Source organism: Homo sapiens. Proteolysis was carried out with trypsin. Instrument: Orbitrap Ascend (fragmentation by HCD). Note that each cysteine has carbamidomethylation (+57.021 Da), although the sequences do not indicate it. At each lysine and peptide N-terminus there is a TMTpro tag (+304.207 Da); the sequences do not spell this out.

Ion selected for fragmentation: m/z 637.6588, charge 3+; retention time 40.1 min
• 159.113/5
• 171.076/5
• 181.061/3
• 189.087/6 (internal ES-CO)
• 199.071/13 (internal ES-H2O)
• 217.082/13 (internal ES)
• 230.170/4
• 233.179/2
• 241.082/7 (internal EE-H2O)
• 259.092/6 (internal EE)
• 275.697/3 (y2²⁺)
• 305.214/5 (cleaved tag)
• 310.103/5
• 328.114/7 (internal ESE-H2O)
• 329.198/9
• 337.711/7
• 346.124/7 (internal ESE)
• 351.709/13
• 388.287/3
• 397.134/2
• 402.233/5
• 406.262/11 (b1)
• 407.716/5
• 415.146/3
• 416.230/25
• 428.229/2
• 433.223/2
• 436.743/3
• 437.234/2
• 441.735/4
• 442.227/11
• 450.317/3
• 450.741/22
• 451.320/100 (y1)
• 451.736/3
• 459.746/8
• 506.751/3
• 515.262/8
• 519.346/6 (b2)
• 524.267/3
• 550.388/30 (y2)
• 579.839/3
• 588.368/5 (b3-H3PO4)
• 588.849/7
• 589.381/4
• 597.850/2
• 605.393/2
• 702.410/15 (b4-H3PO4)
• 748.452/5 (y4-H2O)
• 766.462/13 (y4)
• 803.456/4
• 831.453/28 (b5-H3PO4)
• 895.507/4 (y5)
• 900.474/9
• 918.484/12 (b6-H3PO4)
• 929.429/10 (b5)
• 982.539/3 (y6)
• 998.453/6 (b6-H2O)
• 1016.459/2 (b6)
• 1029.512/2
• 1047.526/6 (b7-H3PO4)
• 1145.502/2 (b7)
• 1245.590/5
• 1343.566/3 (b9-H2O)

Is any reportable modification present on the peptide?
Yes (phosphorylation on S3).

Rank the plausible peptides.
TLS[+79.9663]NESEESVK - confident

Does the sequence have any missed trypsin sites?
No.